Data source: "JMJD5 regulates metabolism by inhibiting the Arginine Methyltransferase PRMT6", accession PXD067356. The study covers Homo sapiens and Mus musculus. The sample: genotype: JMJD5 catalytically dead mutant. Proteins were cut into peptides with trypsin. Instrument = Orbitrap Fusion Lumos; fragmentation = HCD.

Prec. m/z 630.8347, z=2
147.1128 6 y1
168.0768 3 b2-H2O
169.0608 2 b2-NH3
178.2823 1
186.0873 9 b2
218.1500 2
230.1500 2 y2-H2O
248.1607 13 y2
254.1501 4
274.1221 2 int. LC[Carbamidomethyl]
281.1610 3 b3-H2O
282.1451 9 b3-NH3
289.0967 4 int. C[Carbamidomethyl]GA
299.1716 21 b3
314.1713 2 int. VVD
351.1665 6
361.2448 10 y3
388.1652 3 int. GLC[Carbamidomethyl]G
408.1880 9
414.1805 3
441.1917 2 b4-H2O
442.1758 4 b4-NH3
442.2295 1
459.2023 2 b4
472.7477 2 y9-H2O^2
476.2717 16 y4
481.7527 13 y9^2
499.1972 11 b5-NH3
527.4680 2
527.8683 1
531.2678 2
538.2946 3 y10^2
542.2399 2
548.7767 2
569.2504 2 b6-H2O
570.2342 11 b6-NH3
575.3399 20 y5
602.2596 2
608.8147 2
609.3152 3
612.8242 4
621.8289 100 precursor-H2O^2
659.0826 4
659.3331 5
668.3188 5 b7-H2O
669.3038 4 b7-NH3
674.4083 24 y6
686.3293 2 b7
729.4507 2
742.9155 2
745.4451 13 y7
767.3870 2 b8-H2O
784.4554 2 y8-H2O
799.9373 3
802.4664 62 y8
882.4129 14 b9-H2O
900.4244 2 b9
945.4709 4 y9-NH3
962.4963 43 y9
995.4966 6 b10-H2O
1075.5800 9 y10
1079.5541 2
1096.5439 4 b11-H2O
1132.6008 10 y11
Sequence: QGLC[Carbamidomethyl]GAVVDLTK
Match confidence: confident, 99%
PTMs: carbamidomethylation on C4; Chemical formula: C53H93N15O18S; Calculated mass: 1259.6544 Da; Share of listed intensity explained: 89%; Bonds covered: 11 of 11; Residues whose order the peaks leave open: none